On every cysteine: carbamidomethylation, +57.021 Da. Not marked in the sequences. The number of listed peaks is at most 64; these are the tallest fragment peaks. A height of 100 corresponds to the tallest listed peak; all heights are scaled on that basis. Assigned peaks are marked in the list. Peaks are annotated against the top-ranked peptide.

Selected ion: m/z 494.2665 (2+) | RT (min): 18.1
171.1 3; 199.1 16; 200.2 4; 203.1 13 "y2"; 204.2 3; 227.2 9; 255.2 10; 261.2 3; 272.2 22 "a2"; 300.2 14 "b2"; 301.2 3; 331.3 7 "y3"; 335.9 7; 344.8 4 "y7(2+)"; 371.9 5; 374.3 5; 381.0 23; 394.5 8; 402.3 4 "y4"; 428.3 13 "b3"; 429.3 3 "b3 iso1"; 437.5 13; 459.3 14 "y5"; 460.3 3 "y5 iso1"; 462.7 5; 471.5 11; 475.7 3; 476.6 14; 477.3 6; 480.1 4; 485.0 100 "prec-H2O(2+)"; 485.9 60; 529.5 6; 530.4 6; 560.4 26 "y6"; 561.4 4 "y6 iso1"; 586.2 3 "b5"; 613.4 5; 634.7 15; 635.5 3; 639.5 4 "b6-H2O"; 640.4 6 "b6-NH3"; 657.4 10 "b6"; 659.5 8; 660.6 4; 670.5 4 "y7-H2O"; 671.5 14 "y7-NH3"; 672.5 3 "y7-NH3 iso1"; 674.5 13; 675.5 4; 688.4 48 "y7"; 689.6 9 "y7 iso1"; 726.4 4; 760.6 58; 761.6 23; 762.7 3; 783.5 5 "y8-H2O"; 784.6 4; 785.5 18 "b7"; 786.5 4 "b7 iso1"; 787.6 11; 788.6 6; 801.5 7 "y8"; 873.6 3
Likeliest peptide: WLQTGAKPS
Probability correct: 99%
Could also be: none
Elemental formula: C45H70N12O13
Calculated mass: 986.5185 Da
Precursor error: -0.1 ppm
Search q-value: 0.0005
Species: Bacillus subtilis
Neutral mass: 986.518 Da
Order not shown by the fragments: P8-S9

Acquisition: The sample under study is from Bacillus subtilis subsp. subtilis str. 168. The sample: strain: 168 trp+; material: cells (intracellular proteins); extract: Lys-C digest; method: LTQ Orbitrap Elite, CID. For these spectra the fragmentation method was CID. Fragment tolerance: 0.5 m/z.